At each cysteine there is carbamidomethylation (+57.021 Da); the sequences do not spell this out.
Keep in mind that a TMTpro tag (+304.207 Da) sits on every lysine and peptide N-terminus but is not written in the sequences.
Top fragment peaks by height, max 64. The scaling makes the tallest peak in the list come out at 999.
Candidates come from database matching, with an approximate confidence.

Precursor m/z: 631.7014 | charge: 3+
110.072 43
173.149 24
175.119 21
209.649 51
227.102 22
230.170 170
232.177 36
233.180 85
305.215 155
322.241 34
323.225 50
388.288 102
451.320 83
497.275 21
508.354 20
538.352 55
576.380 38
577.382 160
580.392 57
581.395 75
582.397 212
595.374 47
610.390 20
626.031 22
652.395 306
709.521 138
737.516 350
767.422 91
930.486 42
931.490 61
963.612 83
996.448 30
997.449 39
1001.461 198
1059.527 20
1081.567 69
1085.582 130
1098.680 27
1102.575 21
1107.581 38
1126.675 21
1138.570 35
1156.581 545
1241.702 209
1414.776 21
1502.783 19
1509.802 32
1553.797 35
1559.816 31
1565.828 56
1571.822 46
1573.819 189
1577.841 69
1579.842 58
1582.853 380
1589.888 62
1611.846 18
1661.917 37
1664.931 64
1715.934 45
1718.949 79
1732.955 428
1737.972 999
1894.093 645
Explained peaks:
ion	m/z
tag ion	305.22
y1	451.32
y2	538.35
y3	595.37
precursor-17^3+	626.03
y4	652.40
a1	709.52
b1	737.52
y5	767.42
y6	930.49
b3	963.61
y7	1059.53
a4	1098.68
b4	1126.68
y8-18	1138.57
y8	1156.58
b5	1241.70
ID: KPEYDGGSK
Match confidence: very high
Modified residues: only the fixed ones; Formula: C66[13C]21H140N14[15N]6O25; Monoisotopic mass: 1892.0825 Da; Cleavages seen: 8 of 8; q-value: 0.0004; From protein: Titin (TTN, A0A9F5I8Y1); Residues whose order the peaks leave open: none

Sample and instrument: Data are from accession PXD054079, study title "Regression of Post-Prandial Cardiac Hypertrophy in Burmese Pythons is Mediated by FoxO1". Biological source: Python bivittatus. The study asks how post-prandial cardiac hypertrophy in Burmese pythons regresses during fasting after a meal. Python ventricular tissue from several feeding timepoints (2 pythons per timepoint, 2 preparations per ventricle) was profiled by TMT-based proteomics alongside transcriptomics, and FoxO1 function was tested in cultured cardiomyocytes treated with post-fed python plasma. Sample conditions: material: heart ventricle tissue; mixed: pooled feeding timepoints (TMT multiplex). Digestion of the proteins employed trypsin. What were the spectra measured on? Q Exactive HF-X. Fragment m/z values are singly charged equivalents where a charge could be assigned, and as recorded otherwise.